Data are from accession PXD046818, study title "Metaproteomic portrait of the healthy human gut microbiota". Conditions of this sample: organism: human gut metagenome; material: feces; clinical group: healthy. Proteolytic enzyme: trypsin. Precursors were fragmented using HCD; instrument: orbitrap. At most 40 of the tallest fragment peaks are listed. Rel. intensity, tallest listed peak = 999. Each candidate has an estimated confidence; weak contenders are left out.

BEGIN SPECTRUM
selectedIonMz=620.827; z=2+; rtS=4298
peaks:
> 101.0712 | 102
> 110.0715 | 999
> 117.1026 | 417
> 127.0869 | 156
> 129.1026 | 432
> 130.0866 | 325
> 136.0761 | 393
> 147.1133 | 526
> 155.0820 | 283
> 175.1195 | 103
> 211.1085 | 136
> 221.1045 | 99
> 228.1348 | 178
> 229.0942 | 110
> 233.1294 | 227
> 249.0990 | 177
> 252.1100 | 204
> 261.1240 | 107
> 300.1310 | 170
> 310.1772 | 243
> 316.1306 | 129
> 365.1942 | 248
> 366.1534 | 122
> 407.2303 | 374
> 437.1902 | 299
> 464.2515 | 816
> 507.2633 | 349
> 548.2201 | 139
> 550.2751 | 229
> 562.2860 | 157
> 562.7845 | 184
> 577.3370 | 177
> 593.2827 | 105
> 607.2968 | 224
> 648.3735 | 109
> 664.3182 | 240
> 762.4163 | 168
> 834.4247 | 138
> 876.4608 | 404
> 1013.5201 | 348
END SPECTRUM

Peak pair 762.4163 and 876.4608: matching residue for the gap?
The distance between the peaks is 114.0445, which fits the residue mass of asparagine (N), 114.0429.

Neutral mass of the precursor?
The calculation (m/z − 1.00728) × 2 returns 1239.639 Da.

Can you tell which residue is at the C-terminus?
Residue: lysine (K).

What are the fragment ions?
Imm-Q = 101.0712, Imm-H = 110.0715, int(GP-CO) = 127.0869, y1-H2O = 129.1026, y1-NH3 = 130.0866, Imm-Y = 136.0761, y1 = 147.1133, int(GP) = 155.0820, b2-NH3 = 211.1085, b2 = 228.1348, int(NN) = 229.0942, int(PY-CO) = 233.1294, int(HN) = 252.1100, int(PY) = 261.1240, int(NNA) = 300.1310, y2 = 310.1772, b3 = 365.1942, int(HNN) = 366.1534, y3 = 407.2303, int(HNNA) = 437.1902, y4 = 464.2515, y9++ = 507.2633, y10-NH3++ = 562.7845, y5 = 577.3370, b5 = 593.2827, y6 = 648.3735, b6 = 664.3182, y7 = 762.4163, b8 = 834.4247, y8 = 876.4608, y9 = 1013.5201

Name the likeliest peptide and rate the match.
VQHNNAIGPYK, 0.99

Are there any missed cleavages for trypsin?
Count: 0.

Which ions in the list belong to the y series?
y1, y2, y3, y4, y5, y6, y7, y8 and y9.

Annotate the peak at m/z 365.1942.
The ion observed at m/z 365.1942 is b3. It represents the first 3 residues (VQH), charge 1+.

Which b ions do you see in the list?
b2, b3, b5, b6 and b8.